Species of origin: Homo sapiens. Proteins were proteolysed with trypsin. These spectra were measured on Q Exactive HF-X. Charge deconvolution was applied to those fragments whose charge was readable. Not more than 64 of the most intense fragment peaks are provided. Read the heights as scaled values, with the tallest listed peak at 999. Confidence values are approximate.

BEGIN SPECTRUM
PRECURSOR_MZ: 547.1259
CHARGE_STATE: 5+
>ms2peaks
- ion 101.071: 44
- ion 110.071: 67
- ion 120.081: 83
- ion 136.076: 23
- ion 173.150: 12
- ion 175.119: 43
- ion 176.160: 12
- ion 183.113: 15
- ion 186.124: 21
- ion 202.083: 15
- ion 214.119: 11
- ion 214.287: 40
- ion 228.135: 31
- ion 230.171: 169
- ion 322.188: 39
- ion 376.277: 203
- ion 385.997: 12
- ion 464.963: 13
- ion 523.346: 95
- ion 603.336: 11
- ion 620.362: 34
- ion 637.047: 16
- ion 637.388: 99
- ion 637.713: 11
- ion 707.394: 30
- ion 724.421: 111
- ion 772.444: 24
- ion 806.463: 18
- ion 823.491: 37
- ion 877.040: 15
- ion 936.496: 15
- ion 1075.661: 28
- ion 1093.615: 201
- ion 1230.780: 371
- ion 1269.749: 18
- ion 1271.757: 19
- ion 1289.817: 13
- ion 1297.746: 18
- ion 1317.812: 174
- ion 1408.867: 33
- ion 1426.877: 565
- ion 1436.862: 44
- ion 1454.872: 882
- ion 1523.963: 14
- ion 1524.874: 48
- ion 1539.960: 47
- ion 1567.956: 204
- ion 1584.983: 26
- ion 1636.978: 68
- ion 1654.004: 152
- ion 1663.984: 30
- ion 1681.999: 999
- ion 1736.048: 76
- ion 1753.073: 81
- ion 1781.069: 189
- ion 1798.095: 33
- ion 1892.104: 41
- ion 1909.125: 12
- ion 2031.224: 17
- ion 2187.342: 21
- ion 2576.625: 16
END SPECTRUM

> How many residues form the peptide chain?
16 residues in total.

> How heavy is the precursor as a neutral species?
In daltons, 2730.593, from (m/z − 1.00728) × 5.

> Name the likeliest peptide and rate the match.
(+229.16)-K(+229.16)NK(+229.16)GDSHLNVQVSNFK(+229.16) (almost certain, 99%)

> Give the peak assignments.
101.071 is immonium Q | 110.071 is immonium H | 120.081 is immonium F | 186.124 is int(NV-CO) | 202.083 is int(SN) | 214.119 is int(NV) | 228.135 is int(LN) | 230.171 is cleaved tag | 376.277 is y1 | 523.346 is y2 | 620.362 is y3-NH3 | 637.047 is b11+++ | 637.388 is y3 | 707.394 is y4-NH3 | 724.421 is y4 | 806.463 is y5-NH3 | 823.491 is y5 | 1230.780 is b5 | 1289.817 is a6 | 1317.812 is b6 | 1426.877 is a7 | 1436.862 is b7-H2O | 1454.872 is b7 | 1539.960 is a8 | 1567.956 is b8 | 1654.004 is a9 | 1663.984 is b9-H2O | 1681.999 is b9 | 1753.073 is a10 | 1781.069 is b10 | 1892.104 is b11-NH3 | 1909.125 is b11

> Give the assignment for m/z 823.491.
The annotation at m/z 823.491 is y5, which stands for the last 5 residues (VSNFK), charge 1+.